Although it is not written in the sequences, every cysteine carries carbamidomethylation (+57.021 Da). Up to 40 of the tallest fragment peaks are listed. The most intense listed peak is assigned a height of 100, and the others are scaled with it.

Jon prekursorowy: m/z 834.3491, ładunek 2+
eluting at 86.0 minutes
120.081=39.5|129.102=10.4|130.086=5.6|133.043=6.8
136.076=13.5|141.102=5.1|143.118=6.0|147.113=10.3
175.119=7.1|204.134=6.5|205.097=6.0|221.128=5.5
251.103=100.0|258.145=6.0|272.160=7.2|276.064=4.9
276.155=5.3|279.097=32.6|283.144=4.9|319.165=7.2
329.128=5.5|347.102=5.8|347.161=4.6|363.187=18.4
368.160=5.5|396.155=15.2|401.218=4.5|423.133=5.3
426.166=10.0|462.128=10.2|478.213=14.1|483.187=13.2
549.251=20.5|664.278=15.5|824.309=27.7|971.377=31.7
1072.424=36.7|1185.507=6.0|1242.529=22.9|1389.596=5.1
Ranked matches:
* DYFGLTFCDADSQ[Deamidated]K: 99%
Modified residues: deamidation on Q13
Matched intensity: 87%
Organism: Homo sapiens
Neutral mass: 1666.684 Da
Annotated peaks: 147.113 (y1); 276.155 (y2); 363.187 (y3); 478.213 (y4); 549.251 (y5); 664.278 (y6); 824.309 (y7); 971.377 (y8); 1072.424 (y9); 1185.507 (y10); 1242.529 (y11); 1389.596 (y12); 279.097 (b2); 426.166 (b3); 483.187 (b4); 129.102 (y1-18); 130.086 (y1-17); 258.145 (y2-18); 251.103 (a2); 205.097 (internal-FG); 272.160 (internal-GLT); 276.064 (internal-CD); 347.102 (internal-CDA); 368.160 (internal-YFG); 423.133 (internal-FCD); 462.128 (internal-CDAD); 120.081 (immonium F); 133.043 (immonium C(cam)); 136.076 (immonium Y)

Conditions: The sample under study is from Homo sapiens. The sample: clinical group: histologically normal; time: fetal; material: brain; extract: basic reversed-phase peptide fractionation; method: basic reversed-phase fractionation, LTQ Orbitrap Elite; fraction: 06. Cleaved with trypsin. Dissociation method: HCD.